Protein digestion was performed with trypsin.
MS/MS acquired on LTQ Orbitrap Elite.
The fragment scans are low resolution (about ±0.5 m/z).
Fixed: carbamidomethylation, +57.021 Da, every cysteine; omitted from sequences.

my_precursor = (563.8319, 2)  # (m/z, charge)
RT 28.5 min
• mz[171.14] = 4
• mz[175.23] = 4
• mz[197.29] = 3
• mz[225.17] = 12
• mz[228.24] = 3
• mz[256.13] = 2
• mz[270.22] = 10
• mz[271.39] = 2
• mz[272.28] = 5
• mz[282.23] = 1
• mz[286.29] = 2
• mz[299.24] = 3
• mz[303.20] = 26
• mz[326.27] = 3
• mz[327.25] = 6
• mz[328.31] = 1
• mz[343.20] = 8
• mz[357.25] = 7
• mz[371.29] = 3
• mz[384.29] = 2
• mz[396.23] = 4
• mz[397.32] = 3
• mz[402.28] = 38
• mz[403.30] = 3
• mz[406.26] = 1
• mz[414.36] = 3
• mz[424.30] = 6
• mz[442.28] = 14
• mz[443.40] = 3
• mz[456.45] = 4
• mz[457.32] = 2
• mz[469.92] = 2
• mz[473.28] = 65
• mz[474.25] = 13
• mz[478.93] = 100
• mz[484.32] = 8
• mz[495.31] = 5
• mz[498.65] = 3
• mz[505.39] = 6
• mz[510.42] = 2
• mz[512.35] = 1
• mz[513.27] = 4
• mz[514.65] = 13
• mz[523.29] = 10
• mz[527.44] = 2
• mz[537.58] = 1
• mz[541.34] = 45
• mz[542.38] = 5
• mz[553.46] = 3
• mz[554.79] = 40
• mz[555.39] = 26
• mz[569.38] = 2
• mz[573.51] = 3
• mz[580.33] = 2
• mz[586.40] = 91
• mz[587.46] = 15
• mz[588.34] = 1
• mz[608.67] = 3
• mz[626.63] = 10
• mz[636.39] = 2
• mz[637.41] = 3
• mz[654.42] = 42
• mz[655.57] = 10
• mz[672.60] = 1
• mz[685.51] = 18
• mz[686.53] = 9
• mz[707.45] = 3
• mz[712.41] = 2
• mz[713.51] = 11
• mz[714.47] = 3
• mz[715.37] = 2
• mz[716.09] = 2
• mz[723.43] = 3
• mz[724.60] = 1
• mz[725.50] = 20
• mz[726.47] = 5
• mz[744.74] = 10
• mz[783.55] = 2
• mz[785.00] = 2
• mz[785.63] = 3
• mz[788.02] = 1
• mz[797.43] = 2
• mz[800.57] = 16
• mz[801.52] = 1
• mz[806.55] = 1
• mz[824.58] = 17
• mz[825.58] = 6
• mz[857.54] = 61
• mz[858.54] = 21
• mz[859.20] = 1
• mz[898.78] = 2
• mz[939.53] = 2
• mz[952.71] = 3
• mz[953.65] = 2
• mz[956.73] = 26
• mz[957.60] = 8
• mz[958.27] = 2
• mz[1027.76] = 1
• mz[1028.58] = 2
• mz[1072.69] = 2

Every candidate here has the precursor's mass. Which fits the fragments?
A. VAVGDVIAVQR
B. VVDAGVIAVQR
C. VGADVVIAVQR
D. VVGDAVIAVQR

Option A. Matching b and y ions: 22 for A, 16 for B, 17 for C and 17 for D.

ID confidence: secure
Ions assigned:
171.14: b2
175.23: y1
270.22: b3
286.29: y2-NH3
299.24: a4
303.20: y2
327.25: b4
402.28: y3
403.30: y3 isotope
424.30: b5-H2O
442.28: b5
443.40: b5 isotope
473.28: y4
474.25: y4 isotope
478.93: y9++
514.65: y10++
523.29: b6-H2O
541.34: b6
542.38: b6 isotope
554.79: prec-H2O++
586.40: y5
587.46: y5 isotope
636.39: b7-H2O
654.42: b7
655.57: b7 isotope
685.51: y6
686.53: y6 isotope
707.45: b8-H2O
725.50: b8
726.47: b8 isotope
800.57: y7
801.52: y7 isotope
824.58: b9
825.58: b9 isotope
857.54: y8
858.54: y8 isotope
952.71: b10
953.65: b10 isotope
956.73: y9
957.60: y9 isotope